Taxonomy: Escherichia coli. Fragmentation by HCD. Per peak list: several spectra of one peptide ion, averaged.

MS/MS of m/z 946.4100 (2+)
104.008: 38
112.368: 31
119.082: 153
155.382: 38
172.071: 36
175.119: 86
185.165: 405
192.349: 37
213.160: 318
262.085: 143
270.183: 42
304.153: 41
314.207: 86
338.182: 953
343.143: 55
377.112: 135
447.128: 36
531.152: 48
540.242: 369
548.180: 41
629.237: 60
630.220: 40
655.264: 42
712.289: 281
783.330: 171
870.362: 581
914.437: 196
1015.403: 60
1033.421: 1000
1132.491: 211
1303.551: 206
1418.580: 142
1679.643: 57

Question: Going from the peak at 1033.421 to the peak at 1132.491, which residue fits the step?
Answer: The spacing of 99.070 matches valine (V), whose residue mass is 99.068.

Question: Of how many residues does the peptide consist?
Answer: Peptide length = 17 residues.

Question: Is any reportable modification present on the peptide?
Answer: Yes, carbamidomethylation on C4.

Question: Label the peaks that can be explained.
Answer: y(1) 175.119 | y(2) 338.182 | y(4) 540.242 | y(5) 655.264 | y(6) 712.289 | y(7) 783.330 | y(8) 870.362 | y(9) 1033.421 | y(10) 1132.491 | y(12) 1303.551 | y(13) 1418.580 | b(2) 213.160 | b(3) 314.207 | y(9)-H2O 1015.403 | a(2) 185.165 | internal GN 172.071 | internal TC[+57.0215] 262.085 | internal TC[+57.0215]D 377.112 | internal C[+57.0215]DGN 447.128

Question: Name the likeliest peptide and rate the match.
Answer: IVTC[+57.0215]DGNVYSAGDSDYR - 99%